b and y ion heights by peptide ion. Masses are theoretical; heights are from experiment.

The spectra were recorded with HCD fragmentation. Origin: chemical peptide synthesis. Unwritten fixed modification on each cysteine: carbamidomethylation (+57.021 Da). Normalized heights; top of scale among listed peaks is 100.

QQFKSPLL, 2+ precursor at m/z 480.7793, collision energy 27
    132.10:100 [y1]
    245.19:17 [y2]
    257.12:17 [b2]
    342.24:40 [y3]
    352.72:1 [y6++]
    358.69:17 [b6++]
    404.19:5 [b3]
    415.23:24 [b7++]
    429.27:27 [y4]
    532.29:2 [b4]
    557.37:23 [y5]
    619.32:6 [b5]
    704.43:51 [y6]
    829.46:12 [b7]
    832.49:4 [y7]

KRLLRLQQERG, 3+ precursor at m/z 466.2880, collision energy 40
    232.14:34 [y2]
    285.20:9 [b2]
    334.24:18 [b5++]
    361.18:16 [y3]
    390.78:14 [b6++]
    443.75:9 [y7++]
    454.81:18 [b7++]
    489.24:49 [y4]
    500.29:21 [y8++]
    511.37:7 [b4]
    518.84:19 [b8++]
    556.83:100 [y9++]
    583.36:37 [b9++]
    617.30:38 [y5]
    730.38:32 [y6]

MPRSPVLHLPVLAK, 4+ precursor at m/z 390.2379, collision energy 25
    147.11:8 [y1]
    166.12:1 [y3++]
    218.15:7 [y2]
    236.62:1 [b4++]
    264.18:19 [y5++]
    285.15:1 [b5++]
    306.84:2 [b8+++]
    320.72:2 [y6++]
    331.23:10 [y3]
    334.68:1 [b6++]
    344.53:1 [b9+++]
    362.91:1 [y10+++]
    376.88:1 [b10+++]
    385.20:1 [b3]
    389.25:9 [y7++]
    391.22:1 [b7++]
    430.30:4 [y4]
    443.95:2 [y12+++]
    445.79:5 [y8++]
    459.75:24 [b8++]
    472.23:1 [b4]
    476.30:100 [y13+++]
    495.33:1 [y9++]
    516.29:7 [b9++]
    527.36:43 [y5]
    543.86:1 [y10++]
    564.82:2 [b10++]
    587.37:1 [y11++]
    614.36:5 [b11++]
    640.44:9 [y6]
    668.35:2 [b6]
    670.90:1 [b12++]
    777.50:4 [y7]
    781.44:13 [b7]
    890.58:1 [y8]
    918.50:1 [b8]
    989.65:1 [y9]
    1031.58:1 [b9]